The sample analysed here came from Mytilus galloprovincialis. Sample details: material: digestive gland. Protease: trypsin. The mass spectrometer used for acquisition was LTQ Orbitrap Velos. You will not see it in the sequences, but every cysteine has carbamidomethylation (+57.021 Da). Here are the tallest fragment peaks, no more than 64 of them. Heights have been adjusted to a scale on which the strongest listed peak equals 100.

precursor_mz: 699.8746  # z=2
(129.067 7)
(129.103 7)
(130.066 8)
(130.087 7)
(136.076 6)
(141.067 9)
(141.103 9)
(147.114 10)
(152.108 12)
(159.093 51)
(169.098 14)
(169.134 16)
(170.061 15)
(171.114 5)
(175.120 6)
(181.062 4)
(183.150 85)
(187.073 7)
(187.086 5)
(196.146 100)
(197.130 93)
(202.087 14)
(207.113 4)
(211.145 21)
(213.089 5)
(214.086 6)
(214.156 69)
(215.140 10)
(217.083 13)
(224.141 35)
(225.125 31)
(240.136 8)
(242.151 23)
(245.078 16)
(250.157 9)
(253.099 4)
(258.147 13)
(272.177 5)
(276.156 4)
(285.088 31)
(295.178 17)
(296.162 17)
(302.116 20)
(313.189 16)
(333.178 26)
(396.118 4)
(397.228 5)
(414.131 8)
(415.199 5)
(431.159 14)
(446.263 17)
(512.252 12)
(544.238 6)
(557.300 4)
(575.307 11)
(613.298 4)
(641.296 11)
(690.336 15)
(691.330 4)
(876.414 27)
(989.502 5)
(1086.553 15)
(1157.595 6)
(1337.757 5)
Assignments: [(147.114, "y1 +K"), (276.156, "y2 +E"), (333.178, "y3 +G"), (446.263, "y4 +L"), (575.307, "y5 +E"), (690.336, "y6 +D"), (876.414, "y7 +W"), (989.502, "y8 +I"), (1086.553, "y9 +P"), (1157.595, "y10 +A"), (242.151, "b2 +QL"), (313.189, "b3 +A"), (129.103, "y1-H2O"), (130.087, "y1-NH3"), (258.147, "y2-H2O"), (557.300, "y5-H2O"), (224.141, "b2-H2O"), (225.125, "b2-NH3"), (295.178, "b3-H2O"), (296.162, "b3-NH3"), (214.156, "a2"), (397.228, "internal PIW"), (415.199, "internal IWD"), (431.159, "internal WDE"), (512.252, "internal PIWD"), (641.296, "internal PIWDE"), (159.093, "W immonium")]
Possible peptides:
1. QLAPIWDELGEK, confident, 99%
Mods: none; Calculated monoisotopic mass: 1397.7191 Da; Precursor error: +11.1 ppm; Intensity explained: 44%; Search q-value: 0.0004; Precursor neutral mass: 1397.735 Da